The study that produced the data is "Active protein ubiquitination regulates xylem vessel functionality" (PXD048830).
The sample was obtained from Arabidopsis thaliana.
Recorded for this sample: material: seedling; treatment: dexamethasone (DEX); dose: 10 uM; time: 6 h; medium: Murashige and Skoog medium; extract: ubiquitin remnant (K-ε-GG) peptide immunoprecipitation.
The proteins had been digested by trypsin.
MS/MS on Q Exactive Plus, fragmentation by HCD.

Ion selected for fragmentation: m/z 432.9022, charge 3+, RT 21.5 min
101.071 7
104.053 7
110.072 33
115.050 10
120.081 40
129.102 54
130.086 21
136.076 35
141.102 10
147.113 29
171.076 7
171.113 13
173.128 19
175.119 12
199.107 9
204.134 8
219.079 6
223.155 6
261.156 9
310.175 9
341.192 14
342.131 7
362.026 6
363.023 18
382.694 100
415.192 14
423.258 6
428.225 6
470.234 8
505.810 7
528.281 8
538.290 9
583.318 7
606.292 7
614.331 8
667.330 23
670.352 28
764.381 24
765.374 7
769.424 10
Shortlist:
1) DGK[+114.0429]IVSLEHGK, secure
Modifications: a diglycine remnant of ubiquitin on K3
Elemental formula: C55H93N17O19
Precursor error: +1.1 ppm
Bonds covered: 8 of 10
Precursor neutral mass: 1295.685 Da
Stretches of unproven order: D1-K3
Ions assigned:
101.071 7 n/a
104.053 7 n/a
110.072 33 imm. H
115.050 10 n/a
120.081 40 n/a
129.102 54 y1-H2O
130.086 21 y1-NH3
136.076 35 n/a
141.102 10 n/a
147.113 29 y1
171.076 7 n/a
171.113 13 n/a
173.128 19 n/a
175.119 12 n/a
199.107 9 n/a
204.134 8 y2
219.079 6 n/a
223.155 6 n/a
261.156 9 n/a
310.175 9 n/a
341.192 14 y3
342.131 7 n/a
362.026 6 n/a
363.023 18 n/a
382.694 100 n/a
415.192 14 b3
423.258 6 n/a
428.225 6 n/a
470.234 8 y4
505.810 7 n/a
528.281 8 b4
538.290 9 n/a
583.318 7 y5
606.292 7 n/a
614.331 8 n/a
667.330 23 n/a
670.352 28 y6
764.381 24 n/a
765.374 7 n/a
769.424 10 y7